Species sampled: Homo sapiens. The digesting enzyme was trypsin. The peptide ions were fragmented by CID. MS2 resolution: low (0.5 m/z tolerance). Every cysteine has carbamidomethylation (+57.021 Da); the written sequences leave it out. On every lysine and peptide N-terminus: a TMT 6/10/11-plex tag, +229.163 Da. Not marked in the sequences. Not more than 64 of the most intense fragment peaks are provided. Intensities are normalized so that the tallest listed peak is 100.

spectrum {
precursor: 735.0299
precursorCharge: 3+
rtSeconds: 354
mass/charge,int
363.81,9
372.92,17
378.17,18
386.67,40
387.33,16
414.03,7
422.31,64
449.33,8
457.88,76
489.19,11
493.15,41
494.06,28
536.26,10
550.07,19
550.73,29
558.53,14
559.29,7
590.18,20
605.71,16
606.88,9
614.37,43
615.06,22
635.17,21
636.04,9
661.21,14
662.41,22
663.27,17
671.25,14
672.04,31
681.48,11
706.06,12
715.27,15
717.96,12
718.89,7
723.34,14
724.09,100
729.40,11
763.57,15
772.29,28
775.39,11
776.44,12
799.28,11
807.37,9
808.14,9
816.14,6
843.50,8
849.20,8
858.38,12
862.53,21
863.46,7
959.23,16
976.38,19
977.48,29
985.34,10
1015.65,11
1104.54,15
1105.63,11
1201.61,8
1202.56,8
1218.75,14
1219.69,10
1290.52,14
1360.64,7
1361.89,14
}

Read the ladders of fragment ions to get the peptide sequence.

With a charge of 3+, the precursor at m/z 735.0299 amounts to 2202.068 Da as a neutral molecule.

Reading the y ions from the C-terminus, with water plus a proton (19.018) as the start:
y(n) 489.19: +470.17 = a gap that may be K(+229.16) + L/I (this step gives no order)
y(n) 590.18: +100.99 = T
y(n) 661.21: +71.03 = A
y(n) 775.39: +114.18 = N
y(n) 862.53: +87.14 = S
y(n) 976.38: +113.85 = N
y(n) 1104.54: +128.16 = Q
y(n) 1360.64: +256.10 = maybe Q + Q
Between the last y ion and the whole peptide (MH+): 842.44 = an unread stretch

b ladder (N-terminus first), start = proton (1.007):
b(n) 635.17: +634.16 = an unread stretch
b(n) 772.29: +137.12 = H
b(n) 843.50: +71.21 = A
b(n) 985.34: +141.84 = maybe A + A

The complement of y 1104.54 lies 114.20 from b 985.34: N

Result: (634.16 Da)HA(141.84 Da)NQNSNAT(470.17 Da), incomplete where a mass is shown.

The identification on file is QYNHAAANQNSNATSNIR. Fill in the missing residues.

634.16 Da is (tmt)-QYN, whose residues add up to 634.328.
141.84 Da is AA, whose residues add up to 142.074.
470.17 Da is SNIR, whose residues add up to 470.260.
Its calculated mass is 2202.073 Da, and the precursor gives 2202.068.

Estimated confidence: 99%
Annotated peaks: 489.19 y4; 590.18 y5; 661.21 y6; 775.39 y7; 862.53 y8; 976.38 y9; 1104.54 y10; 1360.64 y13; 635.17 b3; 772.29 b4; 386.67 b4^2; 843.50 b5; 422.31 b5^2; 457.88 b6^2; 985.34 b7; 614.37 b9^2; 671.25 b10^2; 715.27 b11^2; 807.37 b13^2; 1201.61 y11-NH3; 662.41 b10-H2O^2; 493.15 a2 or b7^2; 636.04 b3 M+1; 863.46 y8 M+1; 1105.63 y10 M+1